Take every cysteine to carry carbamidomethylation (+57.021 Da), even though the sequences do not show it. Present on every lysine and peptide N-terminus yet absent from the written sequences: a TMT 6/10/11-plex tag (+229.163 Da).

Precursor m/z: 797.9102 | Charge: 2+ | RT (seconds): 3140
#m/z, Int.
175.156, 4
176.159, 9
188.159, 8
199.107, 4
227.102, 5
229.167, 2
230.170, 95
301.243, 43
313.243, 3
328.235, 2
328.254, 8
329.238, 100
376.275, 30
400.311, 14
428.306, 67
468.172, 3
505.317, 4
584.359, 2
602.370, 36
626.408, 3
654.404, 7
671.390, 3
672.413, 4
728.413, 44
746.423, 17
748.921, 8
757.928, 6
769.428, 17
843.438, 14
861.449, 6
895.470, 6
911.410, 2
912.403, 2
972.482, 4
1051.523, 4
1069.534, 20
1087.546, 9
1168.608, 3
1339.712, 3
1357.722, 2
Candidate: VVPEDGS(ph)PEK
P(correct): 99%
Elemental formula: C61[13C]8H114N13[15N]2O25P; Calculated mass: 1593.8057 Da; Neutral mass: 1593.806 Da
Fragment assignments: 376.275 y1+, 505.317 y2+, 602.370 y3+, 329.238 b1+, 428.306 b2+, 654.404 b4+, 769.428 b5+, 584.359 y3-H2O+, 671.390 y4-H3PO4+, 728.413 y5-H3PO4+, 843.438 y6-H3PO4+, 972.482 y7-H3PO4+, 1069.534 y8-H3PO4+, 1168.608 y9-H3PO4+, 895.470 b7-H3PO4+, 301.243 a1+, 400.311 a2+, 626.408 a4+, 748.921 parent-H3PO4++, 199.107 PE-CO internal, 227.102 PE internal, 230.170 tag ion

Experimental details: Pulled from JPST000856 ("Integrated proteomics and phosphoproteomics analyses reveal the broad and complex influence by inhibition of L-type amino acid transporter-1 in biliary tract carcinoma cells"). Sample species: Homo sapiens. Recorded for this sample: strain: KKU-100; material: biliary tract cancer cells; extract: IMAC phosphopeptide enrichment. Peptides were produced with trypsin as the protease. The spectra were recorded on Q Exactive.